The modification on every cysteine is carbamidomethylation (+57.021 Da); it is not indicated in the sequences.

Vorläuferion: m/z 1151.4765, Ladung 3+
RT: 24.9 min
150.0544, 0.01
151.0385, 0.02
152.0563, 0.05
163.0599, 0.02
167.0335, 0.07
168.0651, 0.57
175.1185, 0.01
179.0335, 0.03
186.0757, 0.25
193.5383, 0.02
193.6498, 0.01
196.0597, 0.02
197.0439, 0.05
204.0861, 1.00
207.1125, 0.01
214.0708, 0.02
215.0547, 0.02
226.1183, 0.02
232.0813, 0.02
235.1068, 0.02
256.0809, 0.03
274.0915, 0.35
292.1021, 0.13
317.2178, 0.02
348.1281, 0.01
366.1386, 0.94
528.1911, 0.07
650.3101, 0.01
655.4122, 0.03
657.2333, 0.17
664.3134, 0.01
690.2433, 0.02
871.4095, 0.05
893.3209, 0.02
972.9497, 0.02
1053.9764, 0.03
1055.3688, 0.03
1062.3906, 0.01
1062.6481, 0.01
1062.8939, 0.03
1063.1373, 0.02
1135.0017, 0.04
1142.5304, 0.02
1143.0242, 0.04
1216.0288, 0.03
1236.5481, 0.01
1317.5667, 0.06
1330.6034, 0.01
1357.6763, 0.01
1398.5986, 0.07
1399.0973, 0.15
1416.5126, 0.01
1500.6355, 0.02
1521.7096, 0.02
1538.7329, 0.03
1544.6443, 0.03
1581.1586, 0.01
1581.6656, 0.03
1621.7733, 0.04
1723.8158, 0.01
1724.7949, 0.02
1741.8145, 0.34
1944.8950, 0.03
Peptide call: AYVCGIQNSVSAN[+1913.6770]R
Match confidence: fairly high, 90%
Also possible: none
Modified residues: an N-glycan of composition HexNAc4Hex5NeuAc1 on N13
Calculated mass: 3451.4078 Da
Mass error: -0.0 ppm
Intensity explained: 78%
Backbone bonds with an ion: 3 of 13
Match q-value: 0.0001
Order taken from the database: A1-Y2, V3-I6, Q7-N13
Matched peaks:
y1	175.1185
b2	235.1068
b6	664.3134
a2	207.1125
ox HexNAc-2H2O	168.0651
ox HexNAc-H2O	186.0757
ox HexNAc	204.0861
ox NeuAc-H2O	274.0915
ox NeuAc	292.1021
ox HexHexNAc	366.1386
ox Hex2HexNAc	528.1911
ox HexHexNAcNeuAc	657.2333
Y1++	871.4095
Y2++	972.9497
Y3++	1053.9764
Y4++	1135.0017
Y5++	1216.0288
Y0	1538.7329
Y1	1741.8145
Y2	1944.8950

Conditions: Digested with trypsin. The technique used to fragment the peptides was HCD.